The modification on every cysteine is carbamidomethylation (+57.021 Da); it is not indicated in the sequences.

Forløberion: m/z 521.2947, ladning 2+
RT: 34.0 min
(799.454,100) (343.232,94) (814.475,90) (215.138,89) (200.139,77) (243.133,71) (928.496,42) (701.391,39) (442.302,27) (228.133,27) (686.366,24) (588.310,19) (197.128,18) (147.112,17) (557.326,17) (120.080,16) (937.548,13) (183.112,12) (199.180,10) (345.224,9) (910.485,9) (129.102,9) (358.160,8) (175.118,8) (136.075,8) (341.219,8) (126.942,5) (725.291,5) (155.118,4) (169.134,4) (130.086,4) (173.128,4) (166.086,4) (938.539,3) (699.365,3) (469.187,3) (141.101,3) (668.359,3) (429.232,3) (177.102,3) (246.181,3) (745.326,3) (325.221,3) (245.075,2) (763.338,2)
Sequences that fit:
1. IELEDVPVK	99%
PTMs: none
Chemical formula: C47H80N10O16
Monoisotopic mass: 1040.5754 Da
Precursor mass error: -0.5 ppm
Explained intensity: 59%
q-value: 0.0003
Observed mass: 1040.575 Da
Peak annotations:
129.102: y1-H2O+
130.086: y1-NH3+
147.112: y1+
169.134: internal VP-CO
197.128: internal VP
215.138: a2+
243.133: b2+
245.075: internal ED
246.181: y2+
325.221: y3-H2O+
343.232: y3+
358.160: internal LED
442.302: y4+
557.326: y5+
668.359: y6-H2O+
686.366: y6+
799.454: y7+
910.485: y8-H2O+
928.496: y8+

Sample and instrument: Proteins were digested with trypsin. The spectra were recorded with HCD fragmentation.